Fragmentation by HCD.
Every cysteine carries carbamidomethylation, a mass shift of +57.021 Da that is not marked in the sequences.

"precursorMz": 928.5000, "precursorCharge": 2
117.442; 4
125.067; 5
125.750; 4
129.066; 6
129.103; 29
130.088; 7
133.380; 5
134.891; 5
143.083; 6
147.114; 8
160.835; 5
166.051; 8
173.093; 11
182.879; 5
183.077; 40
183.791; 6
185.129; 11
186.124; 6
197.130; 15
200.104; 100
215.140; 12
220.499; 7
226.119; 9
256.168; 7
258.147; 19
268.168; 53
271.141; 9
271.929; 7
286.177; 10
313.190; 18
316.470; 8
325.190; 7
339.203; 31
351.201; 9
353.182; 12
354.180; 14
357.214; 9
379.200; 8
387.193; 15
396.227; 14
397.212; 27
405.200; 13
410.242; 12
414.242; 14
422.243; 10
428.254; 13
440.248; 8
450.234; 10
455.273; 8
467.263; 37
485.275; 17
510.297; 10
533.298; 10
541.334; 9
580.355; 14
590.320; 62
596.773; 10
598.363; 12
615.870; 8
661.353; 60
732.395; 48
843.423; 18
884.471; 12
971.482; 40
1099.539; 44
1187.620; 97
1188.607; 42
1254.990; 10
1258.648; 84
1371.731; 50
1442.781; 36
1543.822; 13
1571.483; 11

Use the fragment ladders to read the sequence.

The precursor at m/z 928.5000, charge 2+, has a neutral mass of 1854.985 Da.

y-ion ladder, read starting at the C-terminus, from H2O plus a proton (19.018):
y1 147.114: +128.096 = K
y3 405.200: +258.086 = perhaps E + E
y4 533.298: +128.098 = K
y5 590.320: +57.022 = G
y6 661.353: +71.033 = A
y7 732.395: +71.042 = A
y ion 1187.620: +455.225 = a stretch of undetermined residues
y ion 1258.648: +71.028 = A
y ion 1371.731: +113.083 = L/I
y ion 1442.781: +71.050 = A
y ion 1543.822: +101.041 = T
Subtract the last y ion from the whole peptide (MH+): 312.17 = a stretch of undetermined residues

Starting from a proton (1.007), the b series reads from the N-terminus:
b2 200.104: +199.097 = possibly A + Q (order not shown)
b3 313.190: +113.086 = L/I
b4 414.242: +101.052 = T
b5 485.275: +71.033 = A
b6 598.363: +113.088 = L/I

Reading, N- to C-terminus: (199.097 Da)LTALA(455.225 Da)AAGK(258.086 Da)K (unresolved stretches are given as masses). Each L may be isoleucine.

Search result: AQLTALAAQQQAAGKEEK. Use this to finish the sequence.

AQ weighs 199.096, for the gap of 199.097.
AQQQ weighs 455.213, for the gap of 455.225.
EE weighs 258.085, for the gap of 258.086.
Peptide mass: 1854.980 Da (calculated).

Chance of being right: 99%
Marked peaks: 129.066 (int(AG)), 129.103 (y1-18), 130.088 (y1-17), 143.083 (int(AA)), 147.114 (y1), 173.093 (int(TA)), 183.077 (b2-17), 185.129 (int(AL)), 186.124 (int(GK)), 197.130 (int(LT-18)), 200.104 (b2), 215.140 (int(LT)), 256.168 (int(ALA)), 258.147 (y2-18), 268.168 (int(LTA-18)), 271.141 (int(AAQ)), 286.177 (int(LTA)), 313.190 (b3), 357.214 (int(TALA)), 387.193 (y3-18), 396.227 (b4-18), 397.212 (b4-17), 405.200 (y3), 414.242 (b4), 467.263 (b5-18), 485.275 (b5), 533.298 (y4), 580.355 (b6-18), 590.320 (y5), 598.363 (b6), 661.353 (y6), 732.395 (y7), 843.423 (y8-17), 884.471 (y17-17^2+), 971.482 (y9-17), 1099.539 (y10-17), 1187.620 (y11), 1258.648 (y12), 1371.731 (y13), 1442.781 (y14), 1543.822 (y15)